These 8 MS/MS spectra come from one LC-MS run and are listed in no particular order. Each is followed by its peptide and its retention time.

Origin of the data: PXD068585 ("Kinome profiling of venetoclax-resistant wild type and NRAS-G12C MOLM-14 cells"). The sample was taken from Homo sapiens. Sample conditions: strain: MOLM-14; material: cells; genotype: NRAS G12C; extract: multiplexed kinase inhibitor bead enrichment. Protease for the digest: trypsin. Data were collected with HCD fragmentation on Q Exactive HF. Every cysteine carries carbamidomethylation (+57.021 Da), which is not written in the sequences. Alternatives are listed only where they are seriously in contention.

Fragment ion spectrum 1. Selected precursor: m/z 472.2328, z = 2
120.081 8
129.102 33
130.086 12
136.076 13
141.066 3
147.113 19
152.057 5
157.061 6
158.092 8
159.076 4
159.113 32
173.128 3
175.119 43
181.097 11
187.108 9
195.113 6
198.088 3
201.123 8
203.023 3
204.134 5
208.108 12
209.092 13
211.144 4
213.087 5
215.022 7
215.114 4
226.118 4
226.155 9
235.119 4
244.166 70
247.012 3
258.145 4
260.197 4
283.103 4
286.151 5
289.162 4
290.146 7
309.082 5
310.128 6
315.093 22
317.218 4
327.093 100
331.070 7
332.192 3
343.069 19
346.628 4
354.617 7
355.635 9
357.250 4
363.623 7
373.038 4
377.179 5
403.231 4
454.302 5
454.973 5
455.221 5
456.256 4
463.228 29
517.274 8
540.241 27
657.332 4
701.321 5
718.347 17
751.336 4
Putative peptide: QPSNNLDR
P(correct): 99%
Assigned peaks:
* 158.092 = y1-17
* 175.119 = y1
* 208.108 = b2-18
* 209.092 = b2-17
* 226.118 = b2
* 290.146 = y2
* 403.231 = y3
* 463.228 = p-18^2+
* 517.274 = y4
* 701.321 = y6-17
* 718.347 = y6
* 751.336 = b7-18
tR = 13.0 min

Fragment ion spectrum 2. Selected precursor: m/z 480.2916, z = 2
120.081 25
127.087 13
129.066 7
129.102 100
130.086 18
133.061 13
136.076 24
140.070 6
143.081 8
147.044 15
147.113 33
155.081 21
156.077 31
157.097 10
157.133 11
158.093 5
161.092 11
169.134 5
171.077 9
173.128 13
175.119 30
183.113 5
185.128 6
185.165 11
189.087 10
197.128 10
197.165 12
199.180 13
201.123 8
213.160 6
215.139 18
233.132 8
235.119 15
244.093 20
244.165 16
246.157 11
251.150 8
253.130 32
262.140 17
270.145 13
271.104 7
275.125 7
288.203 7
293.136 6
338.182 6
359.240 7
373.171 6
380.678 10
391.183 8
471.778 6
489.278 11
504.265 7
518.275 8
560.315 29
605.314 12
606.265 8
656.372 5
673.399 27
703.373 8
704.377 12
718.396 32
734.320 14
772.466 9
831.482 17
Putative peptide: KLLTLEDK
P(correct): 99%
Assigned peaks:
* 129.102 = y1-18
* 130.086 = y1-17
* 147.113 = y1
* 262.140 = y2
* 373.171 = y3-18
* 391.183 = y3
* 471.778 = p-17^2+
* 504.265 = y4
* 605.314 = y5
* 718.396 = y6
* 831.482 = y7
tR = 45.1 min

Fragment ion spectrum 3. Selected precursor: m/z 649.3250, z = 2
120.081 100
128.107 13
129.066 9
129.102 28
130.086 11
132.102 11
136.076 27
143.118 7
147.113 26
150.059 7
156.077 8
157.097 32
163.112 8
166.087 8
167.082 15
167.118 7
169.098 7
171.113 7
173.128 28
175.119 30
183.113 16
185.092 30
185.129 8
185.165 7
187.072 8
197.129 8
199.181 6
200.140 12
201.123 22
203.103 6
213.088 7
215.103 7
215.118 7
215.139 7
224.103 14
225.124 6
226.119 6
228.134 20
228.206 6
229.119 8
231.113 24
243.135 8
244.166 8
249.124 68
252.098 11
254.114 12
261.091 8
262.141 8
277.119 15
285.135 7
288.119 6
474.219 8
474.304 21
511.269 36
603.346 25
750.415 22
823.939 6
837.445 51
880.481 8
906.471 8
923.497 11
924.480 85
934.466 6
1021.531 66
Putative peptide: EFPSSFESLVR
P(correct): 99%
Assigned peaks:
* 120.081 = immonium F
* 157.097 = int(PS-28)
* 167.082 = int(PS-18)
* 173.128 = int(SL-28)
* 175.119 = y1
* 183.113 = int(SL-18)
* 185.092 = int(PS)
* 201.123 = int(SL)
* 249.124 = a2
* 277.119 = b2
* 474.304 = y4
* 511.269 = y9^2+
* 603.346 = y5
* 750.415 = y6
* 837.445 = y7
* 906.471 = y8-18
* 924.480 = y8
* 1021.531 = y9
tR = 112.9 min

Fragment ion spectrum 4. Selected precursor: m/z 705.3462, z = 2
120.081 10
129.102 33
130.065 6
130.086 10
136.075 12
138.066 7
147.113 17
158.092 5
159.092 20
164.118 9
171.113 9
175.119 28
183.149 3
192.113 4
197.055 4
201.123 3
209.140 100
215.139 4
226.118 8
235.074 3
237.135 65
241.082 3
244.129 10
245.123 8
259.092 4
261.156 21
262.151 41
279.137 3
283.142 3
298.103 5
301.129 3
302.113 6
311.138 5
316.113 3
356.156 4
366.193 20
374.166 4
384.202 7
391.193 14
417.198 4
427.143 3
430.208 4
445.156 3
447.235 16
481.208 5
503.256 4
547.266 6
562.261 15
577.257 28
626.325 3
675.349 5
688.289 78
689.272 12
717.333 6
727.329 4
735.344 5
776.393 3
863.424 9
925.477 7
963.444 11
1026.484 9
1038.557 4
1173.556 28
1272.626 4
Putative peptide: HVFYSTIDWNK
P(correct): 99%
Assigned peaks:
* 120.081 = immonium F
* 129.102 = y1-18
* 130.086 = y1-17
* 136.075 = immonium Y
* 147.113 = y1
* 159.092 = immonium W
* 209.140 = a2
* 215.139 = int(TI)
* 237.135 = b2
* 244.129 = y2-17
* 261.156 = y2
* 283.142 = int(FY-28)
* 301.129 = int(WN)
* 302.113 = int(DW)
* 311.138 = int(FY)
* 366.193 = b3-18
* 384.202 = b3
* 417.198 = int(STID)
* 430.208 = y3-17
* 447.235 = y3
* 547.266 = b4
* 562.261 = y4
* 675.349 = y5
* 717.333 = b6-18
* 735.344 = b6
* 776.393 = y6
* 863.424 = y7
* 1026.484 = y8
* 1173.556 = y9
* 1272.626 = y10
tR = 81.1 min

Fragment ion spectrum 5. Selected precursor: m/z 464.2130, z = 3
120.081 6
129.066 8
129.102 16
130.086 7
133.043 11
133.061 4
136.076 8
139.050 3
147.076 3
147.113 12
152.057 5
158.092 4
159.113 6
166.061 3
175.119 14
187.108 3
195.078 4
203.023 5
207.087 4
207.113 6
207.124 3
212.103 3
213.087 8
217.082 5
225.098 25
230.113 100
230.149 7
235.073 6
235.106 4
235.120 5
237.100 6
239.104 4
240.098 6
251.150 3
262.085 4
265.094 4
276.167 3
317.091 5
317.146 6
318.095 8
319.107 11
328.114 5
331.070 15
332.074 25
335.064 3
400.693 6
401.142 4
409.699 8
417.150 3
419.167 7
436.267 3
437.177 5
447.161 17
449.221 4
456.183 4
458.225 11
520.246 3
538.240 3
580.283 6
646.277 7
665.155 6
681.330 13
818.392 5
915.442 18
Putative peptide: VSECPHTYQNR
P(correct): 90%
Assigned peaks:
* 133.043 = immonium C(cam)
* 136.076 = immonium Y
* 158.092 = y1-17
* 159.113 = a2
* 175.119 = y1
* 187.108 = b2
* 400.693 = y6-18^2+
* 409.699 = y6^2+
* 449.221 = y7-18^2+
* 458.225 = y7^2+
* 538.240 = y8^2+
* 580.283 = y4
* 646.277 = y10^2+
* 681.330 = y5
* 818.392 = y6
* 915.442 = y7
tR = 18.5 min

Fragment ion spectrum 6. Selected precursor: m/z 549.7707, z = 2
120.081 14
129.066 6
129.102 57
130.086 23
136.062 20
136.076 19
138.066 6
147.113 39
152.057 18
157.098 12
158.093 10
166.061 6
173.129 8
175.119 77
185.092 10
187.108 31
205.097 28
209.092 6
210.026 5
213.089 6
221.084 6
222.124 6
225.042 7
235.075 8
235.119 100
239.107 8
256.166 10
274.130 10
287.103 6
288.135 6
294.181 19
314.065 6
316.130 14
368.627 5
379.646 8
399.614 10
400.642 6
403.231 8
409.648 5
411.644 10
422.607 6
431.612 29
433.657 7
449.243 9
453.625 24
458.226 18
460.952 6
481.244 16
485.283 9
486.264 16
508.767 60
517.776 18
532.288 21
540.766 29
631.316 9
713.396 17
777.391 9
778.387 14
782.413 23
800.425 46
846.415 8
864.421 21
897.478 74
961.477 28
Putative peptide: HPSNLM(ox)LDR
P(correct): 99%
Assigned peaks:
* 158.093 = y1-17
* 175.119 = y1
* 235.119 = b2
* 403.231 = y3
* 449.243 = y8-64^2+
* 481.244 = y8^2+
* 486.264 = y4-64
* 517.776 = p-64^2+
* 540.766 = p-18^2+
* 713.396 = y6-64
* 777.391 = y6
* 800.425 = y7-64
* 846.415 = y7-18
* 864.421 = y7
* 897.478 = y8-64
* 961.477 = y8
tR = 28.3 min

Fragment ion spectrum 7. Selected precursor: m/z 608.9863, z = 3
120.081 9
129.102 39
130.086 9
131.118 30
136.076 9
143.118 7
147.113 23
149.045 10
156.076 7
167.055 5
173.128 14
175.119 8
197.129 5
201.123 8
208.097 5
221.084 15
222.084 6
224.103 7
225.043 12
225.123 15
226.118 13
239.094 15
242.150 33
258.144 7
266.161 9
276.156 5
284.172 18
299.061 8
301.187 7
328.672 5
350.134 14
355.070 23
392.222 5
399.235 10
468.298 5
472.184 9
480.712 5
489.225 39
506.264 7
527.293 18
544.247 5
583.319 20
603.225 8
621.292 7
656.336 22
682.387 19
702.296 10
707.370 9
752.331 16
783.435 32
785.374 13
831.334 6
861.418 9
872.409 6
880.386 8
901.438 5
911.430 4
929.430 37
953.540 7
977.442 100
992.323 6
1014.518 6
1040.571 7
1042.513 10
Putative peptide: RELQEESGLTVDALHK
P(correct): 99%
Assigned peaks:
* 129.102 = y1-18
* 130.086 = y1-17
* 147.113 = y1
* 258.144 = int(SGL)
* 266.161 = y2-18
* 284.172 = y2
* 328.672 = b5^2+
* 392.222 = y7^2+
* 399.235 = b3
* 527.293 = b4
* 583.319 = y5
* 656.336 = b5
* 682.387 = y6
* 783.435 = y7
* 785.374 = b6
* 872.409 = b7
* 901.438 = a8
* 929.430 = b8
* 953.540 = y9
* 1014.518 = a9
* 1040.571 = y10
* 1042.513 = b9
Further peaks fit a co-eluting peptide: IQPQMDMVEK/2 at m/z 609.80, with b2 242.150, y2 276.156, y4 506.264, y5 621.292, y6 752.331, y7 880.386, y8 977.442
tR = 62.5 min

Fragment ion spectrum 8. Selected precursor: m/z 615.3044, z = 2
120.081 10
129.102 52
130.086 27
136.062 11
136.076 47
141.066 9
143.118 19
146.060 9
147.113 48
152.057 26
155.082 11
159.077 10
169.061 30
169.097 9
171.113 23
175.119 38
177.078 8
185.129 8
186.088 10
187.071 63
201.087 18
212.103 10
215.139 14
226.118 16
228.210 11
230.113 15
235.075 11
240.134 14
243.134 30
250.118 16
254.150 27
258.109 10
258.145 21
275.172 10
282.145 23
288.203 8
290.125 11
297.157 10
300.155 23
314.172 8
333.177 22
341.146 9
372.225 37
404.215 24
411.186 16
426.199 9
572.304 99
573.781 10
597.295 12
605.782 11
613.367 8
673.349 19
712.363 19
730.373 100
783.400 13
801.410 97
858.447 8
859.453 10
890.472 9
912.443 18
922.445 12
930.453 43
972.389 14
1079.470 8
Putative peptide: EGLEAGTPAAGEK
P(correct): 99%
Assigned peaks:
* 129.102 = y1-18
* 130.086 = y1-17
* 143.118 = int(GL-28)
* 147.113 = y1
* 159.077 = a2
* 169.061 = b2-18
* 169.097 = int(PA)
* 171.113 = int(GL)
* 187.071 = b2
* 201.087 = int(EA)
* 212.103 = int(AGT-18)
* 215.139 = int(LE-28)
* 230.113 = int(AGT)
* 240.134 = int(PAA)
* 243.134 = int(LE)
* 258.109 = int(EAG)
* 258.145 = y2-18
* 282.145 = b3-18
* 297.157 = int(PAAG)
* 300.155 = b3
* 314.172 = int(LEA)
* 333.177 = y3
* 404.215 = y4
* 411.186 = b4-18
* 426.199 = int(PAAGE)
* 572.304 = y6
* 673.349 = y7
* 712.363 = y8-18
* 730.373 = y8
* 783.400 = y9-18
* 801.410 = y9
* 912.443 = y10-18
* 930.453 = y10
tR = 38.7 min